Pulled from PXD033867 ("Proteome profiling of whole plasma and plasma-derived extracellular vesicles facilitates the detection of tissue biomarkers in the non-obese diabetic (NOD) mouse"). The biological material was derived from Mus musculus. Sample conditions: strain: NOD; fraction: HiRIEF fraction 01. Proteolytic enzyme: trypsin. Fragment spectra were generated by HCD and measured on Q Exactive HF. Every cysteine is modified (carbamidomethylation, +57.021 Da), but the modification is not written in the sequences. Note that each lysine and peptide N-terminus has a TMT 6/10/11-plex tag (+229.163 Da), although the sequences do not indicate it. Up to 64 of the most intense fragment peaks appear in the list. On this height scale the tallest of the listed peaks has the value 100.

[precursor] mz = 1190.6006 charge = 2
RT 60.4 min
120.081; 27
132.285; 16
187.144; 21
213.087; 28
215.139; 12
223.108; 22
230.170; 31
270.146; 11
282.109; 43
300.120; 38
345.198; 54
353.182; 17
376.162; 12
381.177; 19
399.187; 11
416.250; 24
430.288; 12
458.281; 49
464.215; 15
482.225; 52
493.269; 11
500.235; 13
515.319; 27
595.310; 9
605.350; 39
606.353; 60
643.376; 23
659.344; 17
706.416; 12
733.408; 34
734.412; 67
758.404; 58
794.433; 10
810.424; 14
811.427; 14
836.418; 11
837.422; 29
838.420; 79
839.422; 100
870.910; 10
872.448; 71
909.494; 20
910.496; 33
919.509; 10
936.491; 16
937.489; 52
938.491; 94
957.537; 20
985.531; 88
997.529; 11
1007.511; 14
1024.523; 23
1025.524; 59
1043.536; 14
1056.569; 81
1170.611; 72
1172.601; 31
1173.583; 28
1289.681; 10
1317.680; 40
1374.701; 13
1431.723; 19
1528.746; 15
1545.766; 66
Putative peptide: WVQDNIANFGGNPDSVTIFG, probability 0.90
Molecular formula: C105[13C]4H159N26[15N]O33
Calculated monoisotopic mass: 2379.1698 Da
Explained intensity: 40%
Bond coverage: 13 of 19
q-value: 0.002
Protein match: Carboxylesterase 1C (Ces1c, P23953)
Organism: Mus musculus
Neutral mass: 2379.187 Da
Peptide ends: one end was not made by the enzyme
Peaks accounted for:
immonium F 120.081
y2 223.108
intact tag 230.170
internal PDS-H2O 282.109
internal PDS 300.120
internal NFGG 376.162
internal PDSV 399.187
b1 416.250
internal PDSVT 500.235
b2 515.319
b3 643.376
b4 758.404
b5 872.448
a6 957.537
b6 985.531
b7 1056.569
b8 1170.611
a9 1289.681
b9 1317.680
b10 1374.701
b11 1431.723
b12-NH3 1528.746
b12 1545.766